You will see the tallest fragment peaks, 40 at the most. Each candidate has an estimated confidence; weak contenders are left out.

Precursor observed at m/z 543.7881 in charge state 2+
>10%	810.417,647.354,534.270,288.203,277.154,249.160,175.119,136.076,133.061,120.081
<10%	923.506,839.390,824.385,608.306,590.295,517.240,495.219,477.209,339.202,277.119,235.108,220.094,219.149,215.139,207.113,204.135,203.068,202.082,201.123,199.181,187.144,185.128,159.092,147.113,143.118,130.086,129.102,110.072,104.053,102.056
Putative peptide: YLYIMDLR, probability 0.99
Mods: none
Molecular formula: C51H79N11O13S
Bond coverage: 6 of 7
From protein: F-box/WD repeat-containing protein 2 (FBXW2, Q9UKT8)
Protein positions: 386-393
Species: Homo sapiens
Assigned peaks: 104.053: M immonium | 136.076: Y immonium | 175.119: y1 | 249.160: a2 | 277.154: b2 | 288.203: y2 | 517.240: y4-NH3 | 534.270: y4 | 647.354: y5 | 810.417: y6 | 923.506: y7

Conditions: The biological source of the sample is Homo sapiens. Sample conditions: material: prostate tissue, FFPE radical prostatectomy; extract: whole cell protein extract, FASP digest; method: super-SILAC spike-in, SAX fractionation, Q Exactive. Proteins were digested with trypsin. Which fragmentation method? HCD.